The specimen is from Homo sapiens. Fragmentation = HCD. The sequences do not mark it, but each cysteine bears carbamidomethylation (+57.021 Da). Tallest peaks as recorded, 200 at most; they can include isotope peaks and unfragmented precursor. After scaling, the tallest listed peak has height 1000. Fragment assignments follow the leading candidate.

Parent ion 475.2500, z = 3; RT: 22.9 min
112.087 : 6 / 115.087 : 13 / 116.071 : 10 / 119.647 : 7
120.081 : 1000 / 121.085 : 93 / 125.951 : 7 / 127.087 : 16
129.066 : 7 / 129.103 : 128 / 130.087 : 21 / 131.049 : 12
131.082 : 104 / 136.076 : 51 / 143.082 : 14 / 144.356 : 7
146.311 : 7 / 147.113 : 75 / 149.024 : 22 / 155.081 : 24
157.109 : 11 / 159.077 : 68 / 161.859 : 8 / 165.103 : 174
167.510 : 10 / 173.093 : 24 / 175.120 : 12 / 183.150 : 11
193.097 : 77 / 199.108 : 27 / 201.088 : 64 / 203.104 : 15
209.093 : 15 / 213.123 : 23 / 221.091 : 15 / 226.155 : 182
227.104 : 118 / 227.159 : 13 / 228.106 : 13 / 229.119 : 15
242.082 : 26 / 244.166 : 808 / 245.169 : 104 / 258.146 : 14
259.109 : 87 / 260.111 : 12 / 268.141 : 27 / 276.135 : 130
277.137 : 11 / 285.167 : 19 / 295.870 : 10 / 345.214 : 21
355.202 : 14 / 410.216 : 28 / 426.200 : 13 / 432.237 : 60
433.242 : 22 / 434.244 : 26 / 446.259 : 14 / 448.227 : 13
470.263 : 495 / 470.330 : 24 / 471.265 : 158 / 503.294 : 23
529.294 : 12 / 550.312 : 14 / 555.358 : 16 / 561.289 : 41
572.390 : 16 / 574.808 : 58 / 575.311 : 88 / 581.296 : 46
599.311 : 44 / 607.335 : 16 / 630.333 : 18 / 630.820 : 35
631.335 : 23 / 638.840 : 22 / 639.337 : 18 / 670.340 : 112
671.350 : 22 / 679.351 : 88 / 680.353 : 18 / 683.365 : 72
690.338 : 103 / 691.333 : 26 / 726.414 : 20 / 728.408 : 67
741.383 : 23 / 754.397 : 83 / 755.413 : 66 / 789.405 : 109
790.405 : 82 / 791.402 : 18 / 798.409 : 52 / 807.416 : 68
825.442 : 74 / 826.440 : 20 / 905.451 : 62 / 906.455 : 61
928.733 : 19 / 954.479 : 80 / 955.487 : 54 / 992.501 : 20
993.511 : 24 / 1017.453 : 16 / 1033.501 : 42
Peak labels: 147.113 [y1 +K], 244.166 [y2 +P], 470.263 [y4 +PE], 599.311 [y5 +E], 670.340 [y6 +A], 741.383 [y7 +A], 798.409 [y8 +G], 448.227 [y9 2+ +P], 992.501 [y10 +P], 574.808 [y11 2+ +R], 638.840 [y12 2+ +Q], 276.135 [b2 +FQ], 432.237 [b3 +R], 529.294 [b4 +P], 683.365 [b6 +PG], 754.397 [b7 +A], 825.442 [b8 +A], 954.479 [b9 +E], 129.103 [y1-H2O], 130.087 [y1-NH3], 226.155 [y2-H2O], 355.202 [y3-H2O], 581.296 [y5-H2O], 630.333 [y12-NH3 2+], 259.109 [b2-NH3], 807.416 [b8-H2O], 115.087 [internal-AA-CO], 127.087 [internal-PG-CO], 129.066 [internal-GA], 143.082 [internal-AA], 155.081 [internal-PG], 173.093 [internal-AE-CO], 199.108 [internal-EP-CO], 201.088 [internal-AE], 209.093 [internal-EP-H2O], 227.104 [internal-EP], 285.167 [internal-QR], 426.200 [internal-PGAAE], 112.087 [imm(R-NH3)], 120.081 [imm(F)], 121.085 [imm(F) isotope], 227.159 [y2-H2O isotope], 228.106 [internal-EP isotope], 245.169 [y2 isotope], 260.111 [b2-NH3 isotope], 277.137 [b2 isotope], 433.242 [b3 isotope], 471.265 [y4 isotope], 639.337 [y12 2+ isotope], 826.440 [b8 isotope], 955.487 [b9 isotope], 993.511 [y10 isotope]
Leading candidate: FQRPPGAAEPEPK
Confidence: 99%
Chemical formula: C64H98N18O19
Theoretical neutral mass: 1422.7256 Da
Explained intensity: 71%
Bonds covered: 11 of 12
Protein match: Leukocyte immunoglobulin-like receptor subfamily B member 4 (LILRB4, Q8NHJ6)
Position in protein: 298-310
Organism: Homo sapiens
Residues whose order the peaks leave open: P10-E11